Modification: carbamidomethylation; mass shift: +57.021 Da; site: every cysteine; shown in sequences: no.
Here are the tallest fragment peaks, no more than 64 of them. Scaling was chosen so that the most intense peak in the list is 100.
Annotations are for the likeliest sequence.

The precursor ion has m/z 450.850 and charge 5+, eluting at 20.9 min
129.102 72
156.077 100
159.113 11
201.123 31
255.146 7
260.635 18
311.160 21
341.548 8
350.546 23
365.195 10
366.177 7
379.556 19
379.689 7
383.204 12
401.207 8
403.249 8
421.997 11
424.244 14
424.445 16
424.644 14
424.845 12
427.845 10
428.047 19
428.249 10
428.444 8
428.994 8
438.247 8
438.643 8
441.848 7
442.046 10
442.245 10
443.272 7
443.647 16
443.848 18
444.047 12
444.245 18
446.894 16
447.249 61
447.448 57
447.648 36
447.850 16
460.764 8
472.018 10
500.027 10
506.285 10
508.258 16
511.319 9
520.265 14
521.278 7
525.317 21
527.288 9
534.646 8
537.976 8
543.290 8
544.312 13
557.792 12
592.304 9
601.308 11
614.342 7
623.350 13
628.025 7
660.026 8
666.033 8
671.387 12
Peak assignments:
y1+ +H	156.077
y2+ +V	255.146
y3+ +Q	383.204
y4+ +H	520.265
y4++	260.635
y5++ +T	311.160
y6++ +H	379.689
y8++ +KE	508.258
y9++ +V	557.792
y10++ +S	601.308
y10+++	401.207
y11+++ +H	446.894
y13+++ +KI	527.288
y18^5	427.845
b5+	543.290
b6+ +K	671.387
b9++ +KIH	525.317
b9+++	350.546
b10+++ +S	379.556
b16+++	623.350
b17+++ +Q	666.033
y3-H2O+	365.195
y3-NH3+	366.177
y10-H2O++	592.304
a2+	201.123
prec-H2O^5	447.249
prec-NH3^5	447.448
int. RTGK	443.272
int. SVKE	444.245
y18^5 isotope	428.047
y18^5 2nd isotope	428.249
prec-NH3^5 isotope	447.648
prec-NH3^5 2nd isotope	447.850
Possible identities:
  DLRTGKKIHSVKEHTHQVH, probability 99%
PTMs: none
Chemical formula: C97H160N34O28
Bonds covered: 13 of 18
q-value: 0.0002
Protein match: Eukaryotic translation initiation factor 3 subunit I (LOC113494477, A0A7E5VK21)
Position in protein: 175-193
Protein's organism: Trichoplusia ni
Measured neutral mass: 2249.214 Da
Order not fixed by the main ion series: L2-G5, K7-I8, K12-E13

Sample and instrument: Derived from Trichoplusia ni. Digestion protease: Asp-N. Note that the data were acquired on Orbitrap Exploris 480 with HCD fragmentation.